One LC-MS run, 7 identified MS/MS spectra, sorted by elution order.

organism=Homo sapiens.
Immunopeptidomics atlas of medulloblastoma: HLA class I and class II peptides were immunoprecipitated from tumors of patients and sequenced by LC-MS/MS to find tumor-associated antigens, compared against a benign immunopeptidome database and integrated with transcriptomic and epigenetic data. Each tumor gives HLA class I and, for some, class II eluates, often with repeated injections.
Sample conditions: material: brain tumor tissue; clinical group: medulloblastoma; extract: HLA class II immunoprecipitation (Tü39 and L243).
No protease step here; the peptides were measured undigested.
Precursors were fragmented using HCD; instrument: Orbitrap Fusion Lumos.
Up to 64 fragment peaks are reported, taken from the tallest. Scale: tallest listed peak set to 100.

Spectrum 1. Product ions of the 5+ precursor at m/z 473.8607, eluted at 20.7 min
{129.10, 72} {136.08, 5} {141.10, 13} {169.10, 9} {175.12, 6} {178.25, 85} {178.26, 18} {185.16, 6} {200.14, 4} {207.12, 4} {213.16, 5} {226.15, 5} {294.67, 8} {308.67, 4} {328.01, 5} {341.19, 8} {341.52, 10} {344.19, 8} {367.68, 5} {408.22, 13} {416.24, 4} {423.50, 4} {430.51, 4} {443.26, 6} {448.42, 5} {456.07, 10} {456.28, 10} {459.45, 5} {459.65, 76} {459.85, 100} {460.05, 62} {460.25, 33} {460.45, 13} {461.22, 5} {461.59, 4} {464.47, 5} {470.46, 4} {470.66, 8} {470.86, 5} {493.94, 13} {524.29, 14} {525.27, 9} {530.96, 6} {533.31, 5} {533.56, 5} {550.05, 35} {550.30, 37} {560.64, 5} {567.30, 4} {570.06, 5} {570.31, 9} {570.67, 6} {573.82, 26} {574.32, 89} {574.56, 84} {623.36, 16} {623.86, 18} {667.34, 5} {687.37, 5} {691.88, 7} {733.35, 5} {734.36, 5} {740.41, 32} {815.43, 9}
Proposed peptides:
  APARPGHAQPHVVYKRQAPER (0.90)
Error: -0.2 ppm; Intensity explained: 42%; Protein's organism: Homo sapiens; Neutral mass: 2364.267 Da
Labelled peaks:
{129.10, 72}[unknown] {136.08, 5}[imm. Y] {141.10, 13}[a2] {169.10, 9}[b2] {175.12, 6}[y1] {178.25, 85}[unknown] {178.26, 18}[unknown] {185.16, 6}[unknown] {200.14, 4}[unknown] {207.12, 4}[unknown] {213.16, 5}[unknown] {226.15, 5}[unknown] {294.67, 8}[unknown] {308.67, 4}[unknown] {328.01, 5}[unknown] {341.19, 8}[unknown] {341.52, 10}[unknown] {344.19, 8}[b7++] {367.68, 5}[unknown] {408.22, 13}[unknown] {416.24, 4}[unknown] {423.50, 4}[unknown] {430.51, 4}[unknown] {443.26, 6}[unknown] {448.42, 5}[unknown] {456.07, 10}[unknown] {456.28, 10}[unknown] {459.45, 5}[unknown] {459.65, 76}[y20^5] {459.85, 100}[y20^5 isotope] {460.05, 62}[y20^5 2nd isotope] {460.25, 33}[y20^5 3rd isotope] {460.45, 13}[unknown] {461.22, 5}[unknown] {461.59, 4}[y11+++] {464.47, 5}[unknown] {470.46, 4}[precursor-NH3^5] {470.66, 8}[precursor-NH3^5 isotope] {470.86, 5}[precursor-NH3^5 2nd isotope] {493.94, 13}[y12+++] {524.29, 14}[y8++] {525.27, 9}[unknown] {530.96, 6}[unknown] {533.31, 5}[unknown] {533.56, 5}[unknown] {550.05, 35}[unknown] {550.30, 37}[unknown] {560.64, 5}[unknown] {567.30, 4}[unknown] {570.06, 5}[unknown] {570.31, 9}[unknown] {570.67, 6}[unknown] {573.82, 26}[y9++] {574.32, 89}[unknown] {574.56, 84}[unknown] {623.36, 16}[y10++] {623.86, 18}[y10++ isotope] {667.34, 5}[unknown] {687.37, 5}[b7] {691.88, 7}[y11++] {733.35, 5}[unknown] {734.36, 5}[unknown] {740.41, 32}[y12++] {815.43, 9}[unknown]

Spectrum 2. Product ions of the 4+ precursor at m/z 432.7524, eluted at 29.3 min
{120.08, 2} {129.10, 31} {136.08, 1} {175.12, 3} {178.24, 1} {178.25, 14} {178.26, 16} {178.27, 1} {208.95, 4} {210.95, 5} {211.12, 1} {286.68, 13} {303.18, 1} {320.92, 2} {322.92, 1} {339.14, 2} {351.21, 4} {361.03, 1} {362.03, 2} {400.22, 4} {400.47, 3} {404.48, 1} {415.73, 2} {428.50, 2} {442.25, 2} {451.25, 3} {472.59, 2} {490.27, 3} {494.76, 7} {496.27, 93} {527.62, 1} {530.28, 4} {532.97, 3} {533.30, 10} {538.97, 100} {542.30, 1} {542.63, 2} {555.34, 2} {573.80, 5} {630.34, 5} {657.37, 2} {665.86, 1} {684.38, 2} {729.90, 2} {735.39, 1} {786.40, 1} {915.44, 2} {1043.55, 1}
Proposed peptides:
  LKARISASAEELRQR (0.90)
Error: +0.2 ppm; Intensity explained: 67%; Neutral mass: 1726.980 Da
Labelled peaks:
{120.08, 2}[unknown] {129.10, 31}[unknown] {136.08, 1}[unknown] {175.12, 3}[y1] {178.24, 1}[unknown] {178.25, 14}[unknown] {178.26, 16}[unknown] {178.27, 1}[unknown] {208.95, 4}[unknown] {210.95, 5}[unknown] {211.12, 1}[unknown] {286.68, 13}[y4++] {303.18, 1}[y2] {320.92, 2}[unknown] {322.92, 1}[unknown] {339.14, 2}[unknown] {351.21, 4}[y5++] {361.03, 1}[unknown] {362.03, 2}[unknown] {400.22, 4}[unknown] {400.47, 3}[unknown] {404.48, 1}[y14++++] {415.73, 2}[y6++] {428.50, 2}[precursor-NH3++++] {442.25, 2}[y3-NH3] {451.25, 3}[y7++] {472.59, 2}[y12+++] {490.27, 3}[unknown] {494.76, 7}[y8++] {496.27, 93}[y13+++] {527.62, 1}[unknown] {530.28, 4}[y9++] {532.97, 3}[unknown] {533.30, 10}[unknown] {538.97, 100}[y14+++] {542.30, 1}[unknown] {542.63, 2}[unknown] {555.34, 2}[y4-NH3] {573.80, 5}[y10++] {630.34, 5}[y11++] {657.37, 2}[unknown] {665.86, 1}[unknown] {684.38, 2}[y5-NH3] {729.90, 2}[unknown] {735.39, 1}[y13-NH3++] {786.40, 1}[unknown] {915.44, 2}[unknown] {1043.55, 1}[unknown]

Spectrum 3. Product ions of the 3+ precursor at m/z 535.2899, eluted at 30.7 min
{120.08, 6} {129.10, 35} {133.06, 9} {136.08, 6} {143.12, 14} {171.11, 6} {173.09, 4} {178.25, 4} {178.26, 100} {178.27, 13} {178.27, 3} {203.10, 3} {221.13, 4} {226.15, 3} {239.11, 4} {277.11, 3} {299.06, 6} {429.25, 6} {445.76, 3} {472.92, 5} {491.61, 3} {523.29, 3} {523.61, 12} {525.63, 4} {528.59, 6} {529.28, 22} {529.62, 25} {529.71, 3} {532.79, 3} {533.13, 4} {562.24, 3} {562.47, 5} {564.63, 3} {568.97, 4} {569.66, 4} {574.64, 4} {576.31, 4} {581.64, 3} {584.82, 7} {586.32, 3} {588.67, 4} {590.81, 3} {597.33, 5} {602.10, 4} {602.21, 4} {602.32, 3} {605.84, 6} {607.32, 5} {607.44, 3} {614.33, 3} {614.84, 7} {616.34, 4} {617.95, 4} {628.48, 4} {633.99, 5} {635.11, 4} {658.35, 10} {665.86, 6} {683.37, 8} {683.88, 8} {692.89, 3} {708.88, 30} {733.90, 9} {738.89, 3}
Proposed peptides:
  HTIGRYISTKAVGSN (0.90)
Error: +0.0 ppm; Intensity explained: 24%; Protein's organism: Homo sapiens; Neutral mass: 1602.848 Da
Labelled peaks:
{120.08, 6}[unknown] {129.10, 35}[unknown] {133.06, 9}[y1] {136.08, 6}[imm. Y] {143.12, 14}[unknown] {171.11, 6}[unknown] {173.09, 4}[unknown] {178.25, 4}[unknown] {178.26, 100}[unknown] {178.27, 13}[unknown] {178.27, 3}[unknown] {203.10, 3}[unknown] {221.13, 4}[unknown] {226.15, 3}[unknown] {239.11, 4}[b2] {277.11, 3}[y3] {299.06, 6}[unknown] {429.25, 6}[unknown] {445.76, 3}[unknown] {472.92, 5}[unknown] {491.61, 3}[unknown] {523.29, 3}[unknown] {523.61, 12}[unknown] {525.63, 4}[unknown] {528.59, 6}[unknown] {529.28, 22}[precursor-H2O+++] {529.62, 25}[precursor-H2O+++ isotope] {529.71, 3}[unknown] {532.79, 3}[unknown] {533.13, 4}[unknown] {562.24, 3}[unknown] {562.47, 5}[unknown] {564.63, 3}[unknown] {568.97, 4}[unknown] {569.66, 4}[unknown] {574.64, 4}[unknown] {576.31, 4}[unknown] {581.64, 3}[unknown] {584.82, 7}[unknown] {586.32, 3}[unknown] {588.67, 4}[unknown] {590.81, 3}[unknown] {597.33, 5}[unknown] {602.10, 4}[unknown] {602.21, 4}[unknown] {602.32, 3}[unknown] {605.84, 6}[b11-H2O++] {607.32, 5}[unknown] {607.44, 3}[unknown] {614.33, 3}[unknown] {614.84, 7}[b11++] {616.34, 4}[unknown] {617.95, 4}[unknown] {628.48, 4}[unknown] {633.99, 5}[unknown] {635.11, 4}[unknown] {658.35, 10}[y7-H2O] {665.86, 6}[unknown] {683.37, 8}[y13++] {683.88, 8}[b13-H2O++] {692.89, 3}[b13++] {708.88, 30}[unknown] {733.90, 9}[y14++] {738.89, 3}[unknown]

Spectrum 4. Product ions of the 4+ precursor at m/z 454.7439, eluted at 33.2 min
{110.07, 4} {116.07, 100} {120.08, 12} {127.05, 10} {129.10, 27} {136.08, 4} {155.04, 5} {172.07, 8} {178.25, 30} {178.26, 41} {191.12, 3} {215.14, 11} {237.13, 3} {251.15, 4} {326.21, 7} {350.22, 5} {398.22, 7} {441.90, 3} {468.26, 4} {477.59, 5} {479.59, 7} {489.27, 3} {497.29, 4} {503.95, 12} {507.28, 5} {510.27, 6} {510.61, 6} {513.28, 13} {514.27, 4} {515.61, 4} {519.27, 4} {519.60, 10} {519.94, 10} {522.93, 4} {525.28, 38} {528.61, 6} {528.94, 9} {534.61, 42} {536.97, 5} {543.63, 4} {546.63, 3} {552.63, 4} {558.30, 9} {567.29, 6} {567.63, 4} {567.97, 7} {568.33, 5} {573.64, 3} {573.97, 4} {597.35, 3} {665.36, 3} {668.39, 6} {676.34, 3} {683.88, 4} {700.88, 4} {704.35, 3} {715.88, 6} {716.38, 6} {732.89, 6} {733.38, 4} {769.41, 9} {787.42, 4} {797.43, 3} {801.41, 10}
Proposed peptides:
  GNTM(+15.99)RKTEAKAFLHVP (0.90)
Error: +0.2 ppm; Intensity explained: 39%; Protein's organism: Homo sapiens; Neutral mass: 1814.946 Da
Labelled peaks:
{110.07, 4}[imm. H] {116.07, 100}[y1] {120.08, 12}[imm. F] {127.05, 10}[unknown] {129.10, 27}[unknown] {136.08, 4}[unknown] {155.04, 5}[b2-NH3] {172.07, 8}[b2] {178.25, 30}[unknown] {178.26, 41}[unknown] {191.12, 3}[unknown] {215.14, 11}[y2] {237.13, 3}[unknown] {251.15, 4}[unknown] {326.21, 7}[unknown] {350.22, 5}[internal-LHV] {398.22, 7}[internal-FLH] {441.90, 3}[unknown] {468.26, 4}[unknown] {477.59, 5}[unknown] {479.59, 7}[unknown] {489.27, 3}[unknown] {497.29, 4}[internal-FLHV] {503.95, 12}[unknown] {507.28, 5}[unknown] {510.27, 6}[unknown] {510.61, 6}[unknown] {513.28, 13}[unknown] {514.27, 4}[unknown] {515.61, 4}[unknown] {519.27, 4}[unknown] {519.60, 10}[unknown] {519.94, 10}[unknown] {522.93, 4}[unknown] {525.28, 38}[unknown] {528.61, 6}[unknown] {528.94, 9}[unknown] {534.61, 42}[b14+++] {536.97, 5}[unknown] {543.63, 4}[unknown] {546.63, 3}[unknown] {552.63, 4}[unknown] {558.30, 9}[unknown] {567.29, 6}[b10++] {567.63, 4}[b15+++] {567.97, 7}[b15+++ isotope] {568.33, 5}[unknown] {573.64, 3}[unknown] {573.97, 4}[unknown] {597.35, 3}[unknown] {665.36, 3}[unknown] {668.39, 6}[unknown] {676.34, 3}[b12++] {683.88, 4}[unknown] {700.88, 4}[unknown] {704.35, 3}[b6] {715.88, 6}[unknown] {716.38, 6}[unknown] {732.89, 6}[b13++] {733.38, 4}[unknown] {769.41, 9}[unknown] {787.42, 4}[unknown] {797.43, 3}[unknown] {801.41, 10}[b14++]

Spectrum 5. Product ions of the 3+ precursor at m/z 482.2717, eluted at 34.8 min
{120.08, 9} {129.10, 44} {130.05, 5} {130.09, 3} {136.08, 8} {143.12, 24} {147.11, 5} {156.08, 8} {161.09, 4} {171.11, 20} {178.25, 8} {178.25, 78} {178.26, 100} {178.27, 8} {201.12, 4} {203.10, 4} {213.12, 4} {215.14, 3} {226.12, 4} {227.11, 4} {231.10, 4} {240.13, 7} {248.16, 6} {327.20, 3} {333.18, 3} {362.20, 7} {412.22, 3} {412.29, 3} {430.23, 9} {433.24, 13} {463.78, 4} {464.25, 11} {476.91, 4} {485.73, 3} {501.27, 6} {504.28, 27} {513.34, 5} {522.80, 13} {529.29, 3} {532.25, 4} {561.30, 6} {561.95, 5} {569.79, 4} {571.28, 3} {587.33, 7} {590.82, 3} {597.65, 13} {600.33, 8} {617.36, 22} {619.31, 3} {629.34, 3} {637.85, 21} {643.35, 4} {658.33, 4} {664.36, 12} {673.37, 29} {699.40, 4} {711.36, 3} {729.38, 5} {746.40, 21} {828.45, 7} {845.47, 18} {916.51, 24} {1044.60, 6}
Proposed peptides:
  VATEKAVELAANTK (0.99)
Error: -0.0 ppm; Intensity explained: 51%; Protein's organism: Homo sapiens; Neutral mass: 1443.793 Da
Labelled peaks:
{120.08, 9}[unknown] {129.10, 44}[y1-H2O] {130.05, 5}[unknown] {130.09, 3}[y1-NH3] {136.08, 8}[unknown] {143.12, 24}[a2] {147.11, 5}[y1] {156.08, 8}[unknown] {161.09, 4}[unknown] {171.11, 20}[b2] {178.25, 8}[unknown] {178.25, 78}[unknown] {178.26, 100}[unknown] {178.27, 8}[unknown] {201.12, 4}[unknown] {203.10, 4}[internal-TE-CO] {213.12, 4}[unknown] {215.14, 3}[unknown] {226.12, 4}[unknown] {227.11, 4}[unknown] {231.10, 4}[internal-TE] {240.13, 7}[unknown] {248.16, 6}[y2] {327.20, 3}[unknown] {333.18, 3}[unknown] {362.20, 7}[y3] {412.22, 3}[unknown] {412.29, 3}[unknown] {430.23, 9}[internal-ATEK] {433.24, 13}[y4] {463.78, 4}[unknown] {464.25, 11}[unknown] {476.91, 4}[unknown] {485.73, 3}[unknown] {501.27, 6}[unknown] {504.28, 27}[y5] {513.34, 5}[unknown] {522.80, 13}[y10++] {529.29, 3}[b5] {532.25, 4}[unknown] {561.30, 6}[unknown] {561.95, 5}[unknown] {569.79, 4}[unknown] {571.28, 3}[unknown] {587.33, 7}[y11++] {590.82, 3}[unknown] {597.65, 13}[unknown] {600.33, 8}[b6] {617.36, 22}[y6] {619.31, 3}[unknown] {629.34, 3}[unknown] {637.85, 21}[y12++] {643.35, 4}[unknown] {658.33, 4}[unknown] {664.36, 12}[y13-H2O++] {673.37, 29}[y13++] {699.40, 4}[b7] {711.36, 3}[unknown] {729.38, 5}[y7-NH3] {746.40, 21}[y7] {828.45, 7}[b8] {845.47, 18}[y8] {916.51, 24}[y9] {1044.60, 6}[y10]

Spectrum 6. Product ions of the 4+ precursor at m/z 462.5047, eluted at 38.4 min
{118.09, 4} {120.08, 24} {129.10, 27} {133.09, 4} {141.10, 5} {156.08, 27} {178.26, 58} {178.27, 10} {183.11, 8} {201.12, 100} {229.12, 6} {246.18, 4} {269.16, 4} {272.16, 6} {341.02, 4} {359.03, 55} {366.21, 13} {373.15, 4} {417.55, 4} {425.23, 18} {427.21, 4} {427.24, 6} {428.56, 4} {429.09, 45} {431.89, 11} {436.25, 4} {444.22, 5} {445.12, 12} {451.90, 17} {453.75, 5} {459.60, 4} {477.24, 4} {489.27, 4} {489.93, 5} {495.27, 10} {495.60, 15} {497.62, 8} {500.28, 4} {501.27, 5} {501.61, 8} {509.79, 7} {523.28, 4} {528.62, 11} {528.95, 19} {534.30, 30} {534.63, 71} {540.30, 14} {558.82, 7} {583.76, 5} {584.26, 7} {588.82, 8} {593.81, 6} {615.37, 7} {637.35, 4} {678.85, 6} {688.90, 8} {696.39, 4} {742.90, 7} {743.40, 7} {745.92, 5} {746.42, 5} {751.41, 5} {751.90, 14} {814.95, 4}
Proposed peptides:
  DLQNFLKKENKNEKV (0.99)
Error: -2.8 ppm; Intensity explained: 25%; Protein's organism: Homo sapiens; Neutral mass: 1845.990 Da
Labelled peaks:
{118.09, 4}[y1] {120.08, 24}[imm. F] {129.10, 27}[unknown] {133.09, 4}[unknown] {141.10, 5}[unknown] {156.08, 27}[unknown] {178.26, 58}[unknown] {178.27, 10}[unknown] {183.11, 8}[unknown] {201.12, 100}[a2] {229.12, 6}[b2] {246.18, 4}[y2] {269.16, 4}[unknown] {272.16, 6}[unknown] {341.02, 4}[unknown] {359.03, 55}[unknown] {366.21, 13}[unknown] {373.15, 4}[unknown] {417.55, 4}[unknown] {425.23, 18}[unknown] {427.21, 4}[unknown] {427.24, 6}[unknown] {428.56, 4}[unknown] {429.09, 45}[unknown] {431.89, 11}[unknown] {436.25, 4}[unknown] {444.22, 5}[unknown] {445.12, 12}[unknown] {451.90, 17}[unknown] {453.75, 5}[unknown] {459.60, 4}[y11+++] {477.24, 4}[unknown] {489.27, 4}[y4] {489.93, 5}[unknown] {495.27, 10}[unknown] {495.60, 15}[unknown] {497.62, 8}[y12+++] {500.28, 4}[internal-KKEN] {501.27, 5}[unknown] {501.61, 8}[unknown] {509.79, 7}[unknown] {523.28, 4}[unknown] {528.62, 11}[unknown] {528.95, 19}[unknown] {534.30, 30}[unknown] {534.63, 71}[unknown] {540.30, 14}[y13+++] {558.82, 7}[y9++] {583.76, 5}[unknown] {584.26, 7}[unknown] {588.82, 8}[unknown] {593.81, 6}[unknown] {615.37, 7}[y10++] {637.35, 4}[unknown] {678.85, 6}[unknown] {688.90, 8}[y11++] {696.39, 4}[unknown] {742.90, 7}[unknown] {743.40, 7}[unknown] {745.92, 5}[y12++] {746.42, 5}[y12++ isotope] {751.41, 5}[unknown] {751.90, 14}[unknown] {814.95, 4}[unknown]

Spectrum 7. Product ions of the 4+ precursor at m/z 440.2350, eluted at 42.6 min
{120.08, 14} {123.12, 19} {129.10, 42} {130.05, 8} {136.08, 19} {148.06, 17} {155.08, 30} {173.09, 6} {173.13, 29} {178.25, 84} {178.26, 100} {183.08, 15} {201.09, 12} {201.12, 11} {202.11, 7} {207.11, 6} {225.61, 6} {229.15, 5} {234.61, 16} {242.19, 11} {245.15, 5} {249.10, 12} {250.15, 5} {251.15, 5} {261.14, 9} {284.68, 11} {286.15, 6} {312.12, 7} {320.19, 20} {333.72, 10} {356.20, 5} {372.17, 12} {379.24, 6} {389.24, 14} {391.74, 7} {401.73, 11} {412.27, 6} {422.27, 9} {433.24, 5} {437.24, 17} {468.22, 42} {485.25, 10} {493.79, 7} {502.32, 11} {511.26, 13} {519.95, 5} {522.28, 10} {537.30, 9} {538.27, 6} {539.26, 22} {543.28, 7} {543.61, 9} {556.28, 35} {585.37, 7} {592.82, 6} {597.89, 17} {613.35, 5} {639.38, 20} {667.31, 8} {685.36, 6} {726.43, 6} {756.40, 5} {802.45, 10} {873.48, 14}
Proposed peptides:
  EAERAQSIAYHLKIE (0.99)
Error: +0.1 ppm; Intensity explained: 39%; Protein's organism: Homo sapiens; Neutral mass: 1756.911 Da
Labelled peaks:
{120.08, 14}[unknown] {123.12, 19}[unknown] {129.10, 42}[unknown] {130.05, 8}[y1-H2O] {136.08, 19}[imm. Y] {148.06, 17}[y1] {155.08, 30}[unknown] {173.09, 6}[a2] {173.13, 29}[unknown] {178.25, 84}[unknown] {178.26, 100}[unknown] {183.08, 15}[b2-H2O] {201.09, 12}[b2] {201.12, 11}[unknown] {202.11, 7}[unknown] {207.11, 6}[unknown] {225.61, 6}[unknown] {229.15, 5}[unknown] {234.61, 16}[b4-H2O++] {242.19, 11}[unknown] {245.15, 5}[unknown] {249.10, 12}[unknown] {250.15, 5}[unknown] {251.15, 5}[unknown] {261.14, 9}[y2] {284.68, 11}[unknown] {286.15, 6}[unknown] {312.12, 7}[b3-H2O] {320.19, 20}[y5++] {333.72, 10}[unknown] {356.20, 5}[internal-RAQ] {372.17, 12}[internal-AYH] {379.24, 6}[internal-HLK] {389.24, 14}[y3] {391.74, 7}[unknown] {401.73, 11}[y6++] {412.27, 6}[unknown] {422.27, 9}[unknown] {433.24, 5}[unknown] {437.24, 17}[y7++] {468.22, 42}[b4-H2O] {485.25, 10}[internal-ERAQ] {493.79, 7}[y8++] {502.32, 11}[y4] {511.26, 13}[unknown] {519.95, 5}[y13+++] {522.28, 10}[unknown] {537.30, 9}[y9++] {538.27, 6}[unknown] {539.26, 22}[b5-H2O] {543.28, 7}[unknown] {543.61, 9}[unknown] {556.28, 35}[unknown] {585.37, 7}[unknown] {592.82, 6}[y10-NH3++] {597.89, 17}[unknown] {613.35, 5}[unknown] {639.38, 20}[y5] {667.31, 8}[b6-H2O] {685.36, 6}[unknown] {726.43, 6}[unknown] {756.40, 5}[unknown] {802.45, 10}[y6] {873.48, 14}[y7]